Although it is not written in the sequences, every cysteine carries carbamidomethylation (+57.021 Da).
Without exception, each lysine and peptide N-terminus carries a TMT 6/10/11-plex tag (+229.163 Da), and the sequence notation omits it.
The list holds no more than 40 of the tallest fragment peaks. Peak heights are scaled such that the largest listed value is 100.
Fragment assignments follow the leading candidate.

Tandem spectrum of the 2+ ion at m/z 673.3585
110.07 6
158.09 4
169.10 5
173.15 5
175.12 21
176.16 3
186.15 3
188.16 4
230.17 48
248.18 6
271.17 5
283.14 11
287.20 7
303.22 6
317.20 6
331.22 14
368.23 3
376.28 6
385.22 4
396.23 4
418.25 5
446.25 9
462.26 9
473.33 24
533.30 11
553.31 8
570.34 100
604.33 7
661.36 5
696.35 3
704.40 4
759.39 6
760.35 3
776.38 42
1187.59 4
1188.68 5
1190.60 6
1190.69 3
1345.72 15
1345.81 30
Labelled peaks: 175.12 y1 +R | 570.34 y5 | 331.22 b1 +T | 462.26 b2 +M | 533.30 b3 +A | 604.33 b4 +A | 661.36 b5 +G | 776.38 b6 +D | 158.09 y1-NH3 | 271.17 y2-NH3 | 385.22 y3-NH3 | 553.31 y5-NH3 | 303.22 a1 | 1345.72 p | 169.10 internal-PA | 283.14 internal-PAN | 396.23 internal-PANL | 230.17 whole tag
Possible peptides: {"TMAAGDPANLR": "secure, 99%"}
Formula: C53[13C]4H97N16[15N]O18S
Monoisotopic mass: 1344.7023 Da
Precursor mass error: +0.1 ppm
Explained intensity: 68%
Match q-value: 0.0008
Measured neutral mass: 1344.702 Da
Residues whose order the peaks leave open: P7-L10

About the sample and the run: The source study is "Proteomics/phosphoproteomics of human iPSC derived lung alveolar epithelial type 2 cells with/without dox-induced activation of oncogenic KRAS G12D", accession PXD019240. The biological source of the sample is Homo sapiens. The peptides come from proteins digested with trypsin. MS used: Q Exactive HF-X. Charge deconvolution was applied to those fragments whose charge was readable.